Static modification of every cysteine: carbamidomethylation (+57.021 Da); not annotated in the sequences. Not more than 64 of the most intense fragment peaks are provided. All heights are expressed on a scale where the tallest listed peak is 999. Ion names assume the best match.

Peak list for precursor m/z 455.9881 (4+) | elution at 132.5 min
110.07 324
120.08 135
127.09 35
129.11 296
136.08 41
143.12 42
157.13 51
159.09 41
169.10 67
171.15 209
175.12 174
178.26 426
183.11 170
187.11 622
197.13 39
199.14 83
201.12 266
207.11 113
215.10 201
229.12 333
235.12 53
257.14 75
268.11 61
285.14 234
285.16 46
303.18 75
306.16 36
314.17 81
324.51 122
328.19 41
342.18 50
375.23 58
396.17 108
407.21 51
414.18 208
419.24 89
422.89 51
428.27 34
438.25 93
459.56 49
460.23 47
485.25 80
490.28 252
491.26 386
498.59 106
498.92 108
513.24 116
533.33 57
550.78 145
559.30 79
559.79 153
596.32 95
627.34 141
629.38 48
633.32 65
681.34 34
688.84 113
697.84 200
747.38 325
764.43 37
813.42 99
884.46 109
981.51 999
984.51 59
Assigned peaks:
175.12  y1 +R
306.16  y2 +M
419.24  y3 +L
490.28  y4 +A
627.34  y5 +H
314.17  y5^2+
813.42  y6 +W
407.21  y6^2+
884.46  y7 +A
981.51  y8 +P
491.26  y8^2+
559.79  y9^2+ +H
633.32  y10^2+ +F
697.84  y11^2+ +E
747.38  y12^2+ +V
498.59  y12^3+
229.12  b2 +LD
328.19  b3 +V
688.84  y11-H2O^2+
201.12  a2
169.10  internal-PA
171.15  internal-VV-CO
187.11  internal-DV-CO
199.14  internal-VV
215.10  internal-DV
235.12  internal-HP
257.14  internal-FH-CO
285.14  internal-FH
396.17  internal-EFH-H2O
414.18  internal-EFH
513.24  internal-VEFH
110.07  Imm-H
120.08  Imm-F
159.09  Imm-W
498.92  y12^3+ isotope
Suggested sequence: LDVVEFHPAWHALMR (prob. 99%)
Calculated mass: 1819.9192 Da
Intensity explained: 72%
Backbone bonds with an ion: 13 of 14
Source protein: Acyl-CoA dehydrogenase protein (aidB, Q2K9P4)
Order taken from the database: L1-D2

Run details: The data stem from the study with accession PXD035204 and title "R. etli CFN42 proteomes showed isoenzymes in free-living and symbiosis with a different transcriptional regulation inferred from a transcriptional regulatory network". The sample under study is from Rhizobium etli CFN 42. The protein sample was treated with trypsin for digestion. The measurements used LTQ as the mass spectrometer and HCD for fragmentation.